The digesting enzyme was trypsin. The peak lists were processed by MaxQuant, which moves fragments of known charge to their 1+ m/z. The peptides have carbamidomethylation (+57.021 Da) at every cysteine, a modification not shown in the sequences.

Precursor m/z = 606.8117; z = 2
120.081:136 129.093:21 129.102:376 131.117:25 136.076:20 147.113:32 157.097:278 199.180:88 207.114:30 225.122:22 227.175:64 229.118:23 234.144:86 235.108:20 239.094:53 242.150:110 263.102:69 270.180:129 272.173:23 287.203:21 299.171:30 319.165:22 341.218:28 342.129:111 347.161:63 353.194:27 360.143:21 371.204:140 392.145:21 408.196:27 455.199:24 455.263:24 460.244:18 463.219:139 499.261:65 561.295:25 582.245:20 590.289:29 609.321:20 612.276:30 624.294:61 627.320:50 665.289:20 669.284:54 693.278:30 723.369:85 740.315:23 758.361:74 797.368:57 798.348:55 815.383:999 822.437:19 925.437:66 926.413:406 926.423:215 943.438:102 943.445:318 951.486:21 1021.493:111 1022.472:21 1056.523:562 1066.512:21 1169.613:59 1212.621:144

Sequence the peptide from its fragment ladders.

Precursor at m/z 606.8117 and 2+, hence neutral mass 1211.609 Da.

y series read C-terminus first; origin at water plus a proton (19.018):
y1 147.113: +128.095 = K
y2 234.144: +87.031 = S
y3 371.204: +137.060 = H
y4 499.261: +128.057 = Q
y5 627.320: +128.059 = Q
y6 758.361: +131.041 = M
y7 815.383: +57.022 = G
y8 943.438: +128.055 = Q
y9 1056.523: +113.085 = L/I
MH+ minus the last y ion: 156.09 = a mass that would fit R, or G + V

Series: b; read from: N-terminus; start: a proton (1.007):
b 157.097: +156.090 = a mass that would fit R, or G + V
b 270.180: +113.083 = L/I
b 455.263: +185.083 = a mass that would fit A + N, or G + Q
b 1066.512: +611.249 = an open gap
End of the b ladder to MH+ - H2O: 128.09 = K

The steps fix [156.090 Da]LQGMQQHSK, where a mass stands for residues that they leave open. L = Leu or Ile.

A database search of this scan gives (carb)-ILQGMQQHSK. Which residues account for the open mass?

156.090: (carb)-I, 156.090 by calculation
The peptide's calculated mass is 1211.608 Da.

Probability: 90%
Identified fragments: y1 (147.113), y2 (234.144), y3 (371.204), y4 (499.261), y5 (627.320), y6 (758.361), y7 (815.383), y7(2+) (408.196), y8 (943.438), y9 (1056.523), b1 (157.097), b2 (270.180), b4 (455.263), b9 (1066.512), y3-18 (353.194), y7-18 (797.368), y7-17 (798.348), y8-18 (925.437), y8-17 (926.413), y8-18(2+) (463.219), a1 (129.102), precursor (1212.621), internal-LQ (242.150), internal-LQG (299.171)